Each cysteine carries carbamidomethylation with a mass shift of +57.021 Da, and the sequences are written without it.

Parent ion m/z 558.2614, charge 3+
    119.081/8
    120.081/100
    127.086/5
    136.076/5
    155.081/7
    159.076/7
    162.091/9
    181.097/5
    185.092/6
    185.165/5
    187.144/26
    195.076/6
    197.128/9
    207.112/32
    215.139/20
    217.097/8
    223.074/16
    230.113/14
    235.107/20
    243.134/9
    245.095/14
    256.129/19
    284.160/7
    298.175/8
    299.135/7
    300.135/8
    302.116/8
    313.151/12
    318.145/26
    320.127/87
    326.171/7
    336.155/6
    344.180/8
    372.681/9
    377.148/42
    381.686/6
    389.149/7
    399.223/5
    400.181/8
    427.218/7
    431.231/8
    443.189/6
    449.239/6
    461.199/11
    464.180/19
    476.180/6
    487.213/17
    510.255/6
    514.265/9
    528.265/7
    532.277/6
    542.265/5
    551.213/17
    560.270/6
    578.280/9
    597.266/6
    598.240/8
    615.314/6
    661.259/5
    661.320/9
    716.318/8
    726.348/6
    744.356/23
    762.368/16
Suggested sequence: FSTLETTLTQSSGPM(+15.99)G [98%]
Modified residues: oxidation on M15 | Elemental formula: C70H113N17O28S | Backbone bonds with an ion: 9 of 15 | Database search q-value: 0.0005 | Cleavage: one end was not made by the enzyme | Residues whose order the peaks leave open: F1-S2, T6-Q10, M15-G16
Fragment assignments: 120.081 -> imm F, 127.086 -> int GP-CO, 155.081 -> int GP, 159.076 -> y2-CH4SO, 187.144 -> int TL-CO, 197.128 -> int TL-H2O, 207.112 -> a2, 215.139 -> int TL, 217.097 -> b2-H2O, 223.074 -> y2, 230.113 -> int TQ, 235.107 -> b2, 243.134 -> int LE, 245.095 -> int PM(+15.99), 256.129 -> y3-CH4SO, 302.116 -> y3-H2O, 313.151 -> y4-CH4SO, 318.145 -> b3-H2O, 320.127 -> y3, 326.171 -> int TLE-H2O, 336.155 -> b3, 344.180 -> int TLE, 377.148 -> y4, 389.149 -> int SGPM(+15.99), 400.181 -> y5-CH4SO, 431.231 -> b4-H2O, 449.239 -> b4, 464.180 -> y5, 487.213 -> y6-CH4SO, 551.213 -> y6, 560.270 -> b5-H2O, 578.280 -> b5, 661.259 -> y7-H2O, 661.320 -> b6-H2O, 716.318 -> y8-CH4SO, 762.368 -> b7-H2O

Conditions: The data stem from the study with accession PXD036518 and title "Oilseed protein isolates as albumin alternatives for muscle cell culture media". Conditions of this sample: organism: Brassica napus; material: rapeseed protein isolate; extract: alkaline extraction, acid precipitation, soluble at pH 7.2, ultrafiltration 3 kDa. The peptides result from digestion with trypsin. Instrument used: Orbitrap Exploris 480. Fragmentation used: HCD.